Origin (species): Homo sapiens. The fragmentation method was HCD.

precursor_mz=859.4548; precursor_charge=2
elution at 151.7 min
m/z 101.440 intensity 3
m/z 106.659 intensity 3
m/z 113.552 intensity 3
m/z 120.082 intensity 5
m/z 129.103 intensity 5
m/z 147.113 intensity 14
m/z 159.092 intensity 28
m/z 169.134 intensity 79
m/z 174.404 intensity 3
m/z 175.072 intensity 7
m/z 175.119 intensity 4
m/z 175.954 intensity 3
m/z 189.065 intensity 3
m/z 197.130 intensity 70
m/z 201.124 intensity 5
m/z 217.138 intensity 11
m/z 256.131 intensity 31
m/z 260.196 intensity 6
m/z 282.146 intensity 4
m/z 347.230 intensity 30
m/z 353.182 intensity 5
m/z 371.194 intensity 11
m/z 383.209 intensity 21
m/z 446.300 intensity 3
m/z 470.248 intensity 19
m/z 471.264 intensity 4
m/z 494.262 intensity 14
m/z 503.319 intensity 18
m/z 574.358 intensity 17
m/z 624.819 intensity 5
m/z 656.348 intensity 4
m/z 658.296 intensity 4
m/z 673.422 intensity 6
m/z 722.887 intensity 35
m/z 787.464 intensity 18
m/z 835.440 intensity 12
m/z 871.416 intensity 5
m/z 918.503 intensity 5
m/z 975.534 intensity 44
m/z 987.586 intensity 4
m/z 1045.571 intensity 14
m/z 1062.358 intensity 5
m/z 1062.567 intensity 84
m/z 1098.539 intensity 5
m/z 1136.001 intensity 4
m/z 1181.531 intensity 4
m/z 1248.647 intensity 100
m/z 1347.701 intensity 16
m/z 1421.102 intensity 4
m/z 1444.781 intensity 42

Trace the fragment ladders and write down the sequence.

Charge 2+ and m/z 859.4548 put the neutral mass of the precursor at 1716.895 Da.

Start at 19.018 (water plus a proton) and follow the y series from the C-terminus:
y1 147.113: +128.095 = K
y2 260.196: +113.083 = L/I
y3 347.230: +87.034 = S
y4 446.300: +99.070 = V
y5 503.319: +57.019 = G
y6 574.358: +71.039 = A
y7 673.422: +99.064 = V
y8 787.464: +114.042 = N
y9 918.503: +131.039 = M
y10 975.534: +57.031 = G
y11 1062.567: +87.033 = S
y12 1248.647: +186.080 = W
y13 1347.701: +99.054 = V
From the final y ion to the full peptide (MH+): 370.20 = a gap of unknown composition

b series, N-terminal residue first, counted from a proton (1.007):
b2 175.072: +174.065 = a mass that would fit S + S
b4 371.194: +196.122 = possibly P + V
b6 656.348: +285.154 = possibly E + R, or V + W

Result: [174.065][196.122]VWSGMNVAGVSLK, incomplete where a mass is shown. Leu and Ile weigh the same, so both are written L.

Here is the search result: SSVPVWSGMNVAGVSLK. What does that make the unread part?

- SS: calculated 174.064, observed 174.065
- VP: calculated 196.121, observed 196.122
The peptide's calculated mass is 1716.887 Da.

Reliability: 99%
Peak assignments: y1-H2O at 129.10; y1 at 147.11; imm W at 159.09; int VP-CO at 169.13; b2 at 175.07; int VP at 197.13; int SL at 201.12; b3-H2O at 256.13; y2 at 260.20; y3 at 347.23; b4-H2O at 353.18; b4 at 371.19; int PVW at 383.21; y4 at 446.30; y5 at 503.32; y6 at 574.36; y12++ at 624.82; b6 at 656.35; y7 at 673.42; y14++ at 722.89; y8 at 787.46; y9 at 918.50; y10 at 975.53; y11 at 1062.57; y12 at 1248.65; y13 at 1347.70; y14 at 1444.78